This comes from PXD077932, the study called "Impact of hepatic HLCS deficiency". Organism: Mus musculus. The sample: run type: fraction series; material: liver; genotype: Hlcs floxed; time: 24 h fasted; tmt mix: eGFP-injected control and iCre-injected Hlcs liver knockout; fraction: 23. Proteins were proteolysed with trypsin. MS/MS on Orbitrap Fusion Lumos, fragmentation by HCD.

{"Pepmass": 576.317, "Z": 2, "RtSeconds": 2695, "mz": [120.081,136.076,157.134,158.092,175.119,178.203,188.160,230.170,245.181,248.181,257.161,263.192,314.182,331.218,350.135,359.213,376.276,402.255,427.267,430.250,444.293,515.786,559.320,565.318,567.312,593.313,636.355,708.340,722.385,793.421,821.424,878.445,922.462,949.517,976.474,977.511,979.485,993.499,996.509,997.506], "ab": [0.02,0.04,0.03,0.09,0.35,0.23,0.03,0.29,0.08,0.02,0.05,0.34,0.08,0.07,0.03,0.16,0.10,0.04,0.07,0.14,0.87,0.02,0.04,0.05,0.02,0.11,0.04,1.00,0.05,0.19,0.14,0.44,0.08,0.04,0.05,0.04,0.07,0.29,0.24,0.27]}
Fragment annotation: [(175.12, "y1 +R"), (444.29, "y4 +LGV"), (559.32, "y5 +N[+0.9840]"), (722.39, "y6 +Y"), (793.42, "y7 +A"), (359.21, "b1 +[+229.1629]-E"), (430.25, "b2 +A"), (593.31, "b3 +Y"), (708.34, "b4 +N[+0.9840]"), (821.42, "b5 +L"), (878.45, "b6 +G"), (977.51, "b7 +V"), (158.09, "y1-NH3"), (257.16, "y2-NH3"), (314.18, "y3-NH3"), (427.27, "y4-NH3"), (331.22, "a1"), (402.26, "a2"), (565.32, "a3"), (949.52, "a7"), (567.31, "parent-H2O(2+)"), (350.14, "int. AYN[+0.9840]"), (136.08, "imm. Y"), (230.17, "intact tag")]
First choice: [+229.1629]-EAYN[+0.9840]LGVR
Chance of being right: 99%
Mods: a TMT 6/10/11-plex tag on the N-terminus and deamidation on N4
Explained intensity: 70%
Bonds covered: 7 of 7
Protein: Betaine--homocysteine S-methyltransferase 1 (Bhmt, O35490)
Organism: Mus musculus